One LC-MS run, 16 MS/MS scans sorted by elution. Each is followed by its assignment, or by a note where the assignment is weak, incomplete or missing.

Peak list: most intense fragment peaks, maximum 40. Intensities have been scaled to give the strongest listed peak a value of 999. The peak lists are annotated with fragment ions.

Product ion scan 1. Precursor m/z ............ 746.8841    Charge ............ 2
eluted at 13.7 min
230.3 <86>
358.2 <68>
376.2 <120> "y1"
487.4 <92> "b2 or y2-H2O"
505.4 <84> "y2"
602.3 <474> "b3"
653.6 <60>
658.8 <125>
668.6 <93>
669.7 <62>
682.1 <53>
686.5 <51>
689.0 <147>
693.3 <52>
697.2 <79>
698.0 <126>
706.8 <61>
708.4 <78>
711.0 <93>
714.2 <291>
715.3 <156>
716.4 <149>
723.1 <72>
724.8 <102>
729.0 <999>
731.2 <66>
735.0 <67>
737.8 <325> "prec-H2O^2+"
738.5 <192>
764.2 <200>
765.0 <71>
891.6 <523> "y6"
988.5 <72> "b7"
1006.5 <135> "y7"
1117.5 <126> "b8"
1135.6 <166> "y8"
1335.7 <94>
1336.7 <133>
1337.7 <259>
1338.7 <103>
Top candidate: (tmt)-QEDSGQNEK(tmt) (confidence 99%)
Theoretical neutral mass: 1491.7571 Da
Matched intensity: 34%
Bonds covered: 5 of 8
Precursor neutral mass: 1491.754 Da
Stretches of unproven order: S4-N7

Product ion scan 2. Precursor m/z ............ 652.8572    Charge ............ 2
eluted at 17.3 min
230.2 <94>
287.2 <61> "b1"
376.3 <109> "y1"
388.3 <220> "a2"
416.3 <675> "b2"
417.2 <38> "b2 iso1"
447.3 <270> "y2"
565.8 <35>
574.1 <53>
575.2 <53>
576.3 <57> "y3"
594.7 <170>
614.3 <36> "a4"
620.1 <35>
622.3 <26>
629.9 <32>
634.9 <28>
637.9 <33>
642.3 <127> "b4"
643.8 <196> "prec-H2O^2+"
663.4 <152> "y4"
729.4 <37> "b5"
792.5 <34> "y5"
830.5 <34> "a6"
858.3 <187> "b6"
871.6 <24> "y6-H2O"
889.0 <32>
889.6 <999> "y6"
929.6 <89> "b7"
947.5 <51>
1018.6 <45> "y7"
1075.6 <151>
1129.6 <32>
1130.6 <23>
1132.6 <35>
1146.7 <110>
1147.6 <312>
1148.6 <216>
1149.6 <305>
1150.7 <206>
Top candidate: (tmt)-GEPESEAK(tmt) (confidence 99%)
Theoretical neutral mass: 1303.7025 Da
Matched intensity: 63%
Bonds covered: 7 of 7
Precursor neutral mass: 1303.700 Da
Stretches of unproven order: none

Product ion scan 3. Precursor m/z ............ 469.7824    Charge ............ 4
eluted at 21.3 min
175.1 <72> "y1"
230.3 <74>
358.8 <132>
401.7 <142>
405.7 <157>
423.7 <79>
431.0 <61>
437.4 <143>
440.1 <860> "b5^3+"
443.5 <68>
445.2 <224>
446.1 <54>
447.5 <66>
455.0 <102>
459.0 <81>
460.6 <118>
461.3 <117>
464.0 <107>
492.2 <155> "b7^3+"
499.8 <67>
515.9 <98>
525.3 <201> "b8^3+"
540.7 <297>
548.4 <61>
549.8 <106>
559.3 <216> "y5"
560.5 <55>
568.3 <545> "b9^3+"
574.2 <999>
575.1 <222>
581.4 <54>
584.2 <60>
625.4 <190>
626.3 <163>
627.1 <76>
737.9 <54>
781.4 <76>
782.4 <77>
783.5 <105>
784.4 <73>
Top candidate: (tmt)-K(tmt)K(tmt)EEDVGVER (confidence 95%)
Theoretical neutral mass: 1875.1034 Da
Matched intensity: 31%
Bonds covered: 4 of 9
Precursor neutral mass: 1875.100 Da
Stretches of unproven order: K1-D5, V6-G7

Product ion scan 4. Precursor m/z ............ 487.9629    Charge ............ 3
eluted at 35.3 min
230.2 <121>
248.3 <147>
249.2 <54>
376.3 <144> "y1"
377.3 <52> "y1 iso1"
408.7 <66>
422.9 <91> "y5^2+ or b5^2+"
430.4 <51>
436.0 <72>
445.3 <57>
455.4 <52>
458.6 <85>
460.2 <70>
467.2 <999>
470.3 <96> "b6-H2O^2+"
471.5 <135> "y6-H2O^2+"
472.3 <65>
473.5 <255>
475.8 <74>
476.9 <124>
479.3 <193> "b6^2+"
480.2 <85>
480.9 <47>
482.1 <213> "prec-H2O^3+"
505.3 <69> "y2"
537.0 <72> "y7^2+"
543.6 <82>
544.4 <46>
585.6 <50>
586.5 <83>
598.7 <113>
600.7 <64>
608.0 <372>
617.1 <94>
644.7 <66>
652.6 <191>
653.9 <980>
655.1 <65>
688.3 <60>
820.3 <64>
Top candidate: (tmt)-C(cam)IDILIEK(tmt) (confidence 90%)
Theoretical neutral mass: 1460.8678 Da
Matched intensity: 18%
Bonds covered: 3 of 7
Precursor neutral mass: 1460.867 Da
Stretches of unproven order: I2-I6

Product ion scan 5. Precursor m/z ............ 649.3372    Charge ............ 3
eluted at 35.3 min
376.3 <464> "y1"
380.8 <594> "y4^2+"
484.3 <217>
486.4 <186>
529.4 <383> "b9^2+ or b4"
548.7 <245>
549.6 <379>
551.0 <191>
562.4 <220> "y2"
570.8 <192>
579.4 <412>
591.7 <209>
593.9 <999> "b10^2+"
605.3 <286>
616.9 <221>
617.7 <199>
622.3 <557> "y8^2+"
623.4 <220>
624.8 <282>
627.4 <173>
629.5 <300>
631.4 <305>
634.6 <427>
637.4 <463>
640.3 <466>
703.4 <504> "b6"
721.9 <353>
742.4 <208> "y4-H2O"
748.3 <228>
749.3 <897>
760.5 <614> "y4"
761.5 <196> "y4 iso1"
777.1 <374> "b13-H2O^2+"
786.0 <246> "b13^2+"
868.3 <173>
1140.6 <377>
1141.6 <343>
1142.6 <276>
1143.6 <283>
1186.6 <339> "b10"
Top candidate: (tmt)-GGGQSSPQEEPTWK(tmt) (confidence 90%)
Theoretical neutral mass: 1944.9947 Da
Matched intensity: 41%
Bonds covered: 4 of 13
Precursor neutral mass: 1944.990 Da
Stretches of unproven order: G1-S6, P7-E10, P11-T12

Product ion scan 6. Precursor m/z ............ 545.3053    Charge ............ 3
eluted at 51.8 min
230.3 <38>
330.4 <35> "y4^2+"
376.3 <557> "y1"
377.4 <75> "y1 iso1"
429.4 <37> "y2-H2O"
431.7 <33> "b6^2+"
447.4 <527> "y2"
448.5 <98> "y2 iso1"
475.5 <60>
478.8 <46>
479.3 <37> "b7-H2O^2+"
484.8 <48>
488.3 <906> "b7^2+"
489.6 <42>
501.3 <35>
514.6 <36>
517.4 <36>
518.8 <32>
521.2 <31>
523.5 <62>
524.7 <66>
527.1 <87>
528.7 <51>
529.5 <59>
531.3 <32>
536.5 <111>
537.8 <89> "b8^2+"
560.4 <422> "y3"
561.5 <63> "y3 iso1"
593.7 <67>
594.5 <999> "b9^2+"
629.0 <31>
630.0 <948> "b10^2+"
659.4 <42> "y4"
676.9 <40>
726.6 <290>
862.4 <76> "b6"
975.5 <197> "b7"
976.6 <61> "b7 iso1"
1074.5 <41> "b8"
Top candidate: (tmt)-DSDEADLVLAK(tmt) (confidence 95%)
Theoretical neutral mass: 1632.8976 Da
Matched intensity: 80%
Bonds covered: 5 of 10
Precursor neutral mass: 1632.894 Da
Stretches of unproven order: D1-D6

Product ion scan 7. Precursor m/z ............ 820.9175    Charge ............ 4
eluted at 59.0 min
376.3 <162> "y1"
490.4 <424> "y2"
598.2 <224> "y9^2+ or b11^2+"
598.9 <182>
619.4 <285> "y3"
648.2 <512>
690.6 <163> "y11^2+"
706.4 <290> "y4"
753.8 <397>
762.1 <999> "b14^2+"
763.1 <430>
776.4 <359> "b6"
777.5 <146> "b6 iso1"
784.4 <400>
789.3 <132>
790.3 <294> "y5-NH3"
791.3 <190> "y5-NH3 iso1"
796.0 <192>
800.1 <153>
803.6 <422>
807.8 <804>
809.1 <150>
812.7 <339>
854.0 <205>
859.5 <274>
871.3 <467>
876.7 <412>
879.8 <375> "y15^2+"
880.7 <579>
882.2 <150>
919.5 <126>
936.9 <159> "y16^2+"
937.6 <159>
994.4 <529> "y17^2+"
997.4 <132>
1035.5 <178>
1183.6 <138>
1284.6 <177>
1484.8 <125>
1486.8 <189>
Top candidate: (tmt)-SSPAGFSFGAGVNNPPNAAIDTTATSENK(tmt) (confidence 90%)
Theoretical neutral mass: 3279.6413 Da
Matched intensity: 38%
Bonds covered: 9 of 28
Precursor neutral mass: 3279.641 Da
Stretches of unproven order: S1-F6, S7-V12, P15-A18, A19-T25

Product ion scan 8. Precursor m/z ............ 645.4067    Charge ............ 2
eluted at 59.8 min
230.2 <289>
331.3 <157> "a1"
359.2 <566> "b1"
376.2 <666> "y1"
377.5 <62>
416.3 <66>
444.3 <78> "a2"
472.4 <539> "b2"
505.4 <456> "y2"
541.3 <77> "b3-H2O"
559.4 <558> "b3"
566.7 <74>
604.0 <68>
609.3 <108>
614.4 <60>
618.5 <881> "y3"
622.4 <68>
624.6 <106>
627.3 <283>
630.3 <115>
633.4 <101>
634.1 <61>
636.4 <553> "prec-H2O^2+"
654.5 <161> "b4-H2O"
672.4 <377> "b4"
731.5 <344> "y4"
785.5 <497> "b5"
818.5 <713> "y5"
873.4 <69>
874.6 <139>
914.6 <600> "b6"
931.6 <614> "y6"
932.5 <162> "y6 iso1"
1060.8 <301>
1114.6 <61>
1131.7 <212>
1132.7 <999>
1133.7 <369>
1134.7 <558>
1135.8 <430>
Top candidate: (tmt)-ELSILEK(tmt) (confidence 99%)
Theoretical neutral mass: 1288.8008 Da
Matched intensity: 64%
Bonds covered: 6 of 6
Precursor neutral mass: 1288.799 Da
Stretches of unproven order: none

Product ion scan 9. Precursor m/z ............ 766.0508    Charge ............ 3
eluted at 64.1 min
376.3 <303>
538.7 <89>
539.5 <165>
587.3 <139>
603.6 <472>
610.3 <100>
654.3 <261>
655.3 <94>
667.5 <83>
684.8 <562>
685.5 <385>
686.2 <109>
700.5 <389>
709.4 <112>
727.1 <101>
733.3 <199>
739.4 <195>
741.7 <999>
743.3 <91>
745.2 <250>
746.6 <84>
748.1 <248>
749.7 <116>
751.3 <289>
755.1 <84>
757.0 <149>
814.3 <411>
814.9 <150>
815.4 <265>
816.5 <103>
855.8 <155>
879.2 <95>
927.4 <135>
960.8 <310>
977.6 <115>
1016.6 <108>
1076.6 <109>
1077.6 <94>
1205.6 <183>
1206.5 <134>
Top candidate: no reliable match
Precursor neutral mass: 2295.131 Da

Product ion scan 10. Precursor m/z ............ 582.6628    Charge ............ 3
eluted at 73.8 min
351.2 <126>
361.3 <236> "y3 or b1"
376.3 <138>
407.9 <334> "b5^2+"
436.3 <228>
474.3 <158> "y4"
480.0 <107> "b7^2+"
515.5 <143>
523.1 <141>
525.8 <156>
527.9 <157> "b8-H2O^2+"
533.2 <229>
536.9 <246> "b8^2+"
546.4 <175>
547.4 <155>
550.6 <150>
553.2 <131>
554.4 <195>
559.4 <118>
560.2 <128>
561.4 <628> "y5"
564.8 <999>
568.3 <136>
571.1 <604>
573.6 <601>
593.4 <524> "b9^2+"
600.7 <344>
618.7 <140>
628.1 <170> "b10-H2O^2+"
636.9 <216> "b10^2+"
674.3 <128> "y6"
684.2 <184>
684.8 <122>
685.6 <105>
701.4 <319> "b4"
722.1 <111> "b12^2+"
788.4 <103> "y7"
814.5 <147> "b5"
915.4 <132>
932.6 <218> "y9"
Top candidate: (tmt)-MVQLLGSNLSLGER (confidence 99%)
Theoretical neutral mass: 1744.9708 Da
Matched intensity: 41%
Bonds covered: 7 of 13
Precursor neutral mass: 1744.967 Da
Stretches of unproven order: M1-L4, G6-S7, L11-G12, E13-R14

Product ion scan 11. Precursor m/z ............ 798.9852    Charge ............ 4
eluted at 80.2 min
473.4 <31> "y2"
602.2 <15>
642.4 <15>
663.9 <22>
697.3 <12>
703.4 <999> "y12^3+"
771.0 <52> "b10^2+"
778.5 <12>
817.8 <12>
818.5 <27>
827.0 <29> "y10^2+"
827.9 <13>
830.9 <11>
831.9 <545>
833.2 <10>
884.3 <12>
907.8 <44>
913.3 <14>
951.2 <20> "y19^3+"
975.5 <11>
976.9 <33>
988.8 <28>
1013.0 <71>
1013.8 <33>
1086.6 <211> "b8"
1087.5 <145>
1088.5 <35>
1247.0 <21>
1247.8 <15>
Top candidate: (tmt)-LLGELESDPK(tmt)PLEIIEQK(tmt)PK(tmt) (confidence 99%)
Theoretical neutral mass: 3191.9192 Da
Matched intensity: 54%
Bonds covered: 4 of 19
Precursor neutral mass: 3191.912 Da
Stretches of unproven order: L2-D8, P9-K10, P11-K18, P19-K20

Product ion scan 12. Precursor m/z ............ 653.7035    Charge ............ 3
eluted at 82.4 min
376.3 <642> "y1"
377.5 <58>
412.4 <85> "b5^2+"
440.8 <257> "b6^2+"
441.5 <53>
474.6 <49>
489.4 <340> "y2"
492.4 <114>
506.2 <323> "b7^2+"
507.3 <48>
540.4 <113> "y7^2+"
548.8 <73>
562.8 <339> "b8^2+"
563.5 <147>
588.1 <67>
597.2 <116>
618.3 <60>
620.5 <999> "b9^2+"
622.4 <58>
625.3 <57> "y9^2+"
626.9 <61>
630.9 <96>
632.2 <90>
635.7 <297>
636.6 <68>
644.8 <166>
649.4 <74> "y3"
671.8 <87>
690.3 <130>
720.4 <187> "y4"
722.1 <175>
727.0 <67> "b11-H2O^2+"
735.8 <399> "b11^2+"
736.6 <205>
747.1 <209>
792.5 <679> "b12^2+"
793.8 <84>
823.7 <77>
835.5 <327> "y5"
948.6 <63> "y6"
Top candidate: (tmt)-MHVLLGMLDAC(cam)IK(tmt) (confidence 99%)
Theoretical neutral mass: 1958.0921 Da
Matched intensity: 66%
Bonds covered: 9 of 12
Precursor neutral mass: 1958.089 Da
Stretches of unproven order: M1-L4

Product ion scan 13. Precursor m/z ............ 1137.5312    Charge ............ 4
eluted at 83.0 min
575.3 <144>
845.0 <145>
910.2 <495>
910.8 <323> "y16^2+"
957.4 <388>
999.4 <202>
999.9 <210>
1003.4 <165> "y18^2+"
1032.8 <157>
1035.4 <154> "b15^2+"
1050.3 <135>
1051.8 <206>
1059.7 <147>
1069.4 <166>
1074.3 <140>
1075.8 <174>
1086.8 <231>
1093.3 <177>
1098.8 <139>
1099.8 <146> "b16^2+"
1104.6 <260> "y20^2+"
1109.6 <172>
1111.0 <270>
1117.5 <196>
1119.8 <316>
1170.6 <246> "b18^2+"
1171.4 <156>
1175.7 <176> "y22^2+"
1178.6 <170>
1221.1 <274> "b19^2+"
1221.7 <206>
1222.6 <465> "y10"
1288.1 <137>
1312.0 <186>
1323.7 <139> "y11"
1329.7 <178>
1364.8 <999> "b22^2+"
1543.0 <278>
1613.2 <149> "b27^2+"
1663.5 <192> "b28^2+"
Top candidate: (tmt)-K(tmt)EPDAEPAEGEEEEAQAATTDAPNGDLTPEMILSMMDR (confidence 90%)
Theoretical neutral mass: 4546.1079 Da
Matched intensity: 40%
Bonds covered: 8 of 37
Precursor neutral mass: 4546.096 Da
Stretches of unproven order: K1-A15, D21-A22, P23-L27, P29-R38

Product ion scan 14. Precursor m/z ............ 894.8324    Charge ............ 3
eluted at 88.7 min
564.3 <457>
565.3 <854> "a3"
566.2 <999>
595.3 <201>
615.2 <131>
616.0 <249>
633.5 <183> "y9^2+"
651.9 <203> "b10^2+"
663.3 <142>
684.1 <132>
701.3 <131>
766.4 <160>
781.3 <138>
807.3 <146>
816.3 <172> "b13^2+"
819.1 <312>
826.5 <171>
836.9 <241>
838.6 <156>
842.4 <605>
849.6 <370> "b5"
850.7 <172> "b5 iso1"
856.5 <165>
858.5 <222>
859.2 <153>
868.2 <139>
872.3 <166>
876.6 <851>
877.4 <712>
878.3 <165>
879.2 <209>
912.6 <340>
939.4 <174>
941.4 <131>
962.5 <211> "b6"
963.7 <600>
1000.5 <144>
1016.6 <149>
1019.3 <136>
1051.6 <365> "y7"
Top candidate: (tmt)-ISYQQLGAVLDDVPVQGFFK(tmt) (confidence 90%)
Theoretical neutral mass: 2681.4834 Da
Matched intensity: 22%
Bonds covered: 5 of 19
Precursor neutral mass: 2681.475 Da
Stretches of unproven order: I1-Q5, G7-L10, D12-V13, P14-K20

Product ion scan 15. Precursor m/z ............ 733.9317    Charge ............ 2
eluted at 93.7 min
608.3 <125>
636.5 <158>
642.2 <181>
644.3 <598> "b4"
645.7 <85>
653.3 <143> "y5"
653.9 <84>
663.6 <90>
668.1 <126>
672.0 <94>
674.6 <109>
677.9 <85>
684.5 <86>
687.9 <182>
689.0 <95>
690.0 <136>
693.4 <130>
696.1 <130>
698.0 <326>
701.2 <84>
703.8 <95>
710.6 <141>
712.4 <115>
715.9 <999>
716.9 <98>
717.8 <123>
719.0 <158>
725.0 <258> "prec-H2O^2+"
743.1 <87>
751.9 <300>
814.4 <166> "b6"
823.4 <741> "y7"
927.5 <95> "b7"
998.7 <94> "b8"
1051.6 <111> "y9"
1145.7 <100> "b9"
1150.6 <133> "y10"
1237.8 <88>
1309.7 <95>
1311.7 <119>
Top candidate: (tmt)-SVLDGIIAFFR (confidence 99%)
Theoretical neutral mass: 1465.8496 Da
Matched intensity: 34%
Bonds covered: 7 of 10
Precursor neutral mass: 1465.849 Da
Stretches of unproven order: L3-D4, G5-I6, F10-R11

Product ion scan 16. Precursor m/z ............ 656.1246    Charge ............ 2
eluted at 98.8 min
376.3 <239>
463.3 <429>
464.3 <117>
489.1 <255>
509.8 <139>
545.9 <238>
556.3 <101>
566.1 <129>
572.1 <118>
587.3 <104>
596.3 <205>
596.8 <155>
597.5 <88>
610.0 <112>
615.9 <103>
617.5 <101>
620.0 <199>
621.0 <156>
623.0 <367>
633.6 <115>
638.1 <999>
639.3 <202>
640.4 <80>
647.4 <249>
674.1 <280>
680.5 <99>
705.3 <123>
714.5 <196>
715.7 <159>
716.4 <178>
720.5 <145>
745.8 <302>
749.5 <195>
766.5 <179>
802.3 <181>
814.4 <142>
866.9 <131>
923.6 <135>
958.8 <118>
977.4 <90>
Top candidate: no reliable match
Precursor neutral mass: 1310.235 Da

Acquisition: In terms of species, the sample is from Mus musculus. The study asks which proteins associate with MIR (a SINE transposable element family) in mouse embryonic stem cells. Cell lines expressing biotinylated dCas9 with MIR-targeting sgRNAs were used for CAPTURE2.0 biotin pull-down, and the captured proteins were quantified by TMT-labelled mass spectrometry, with the conditions multiplexed in one run. Recorded for this sample: strain: embryonic stem cells; material: cells; extract: CAPTURE2.0 biotin pull-down (biotinylated dCas9 with MIR-targeting sgRNAs). The sample was digested using trypsin. Recorded with CID fragmentation (instrument: Orbitrap Eclipse). Fragment masses are of low resolution, good to about 0.5 m/z.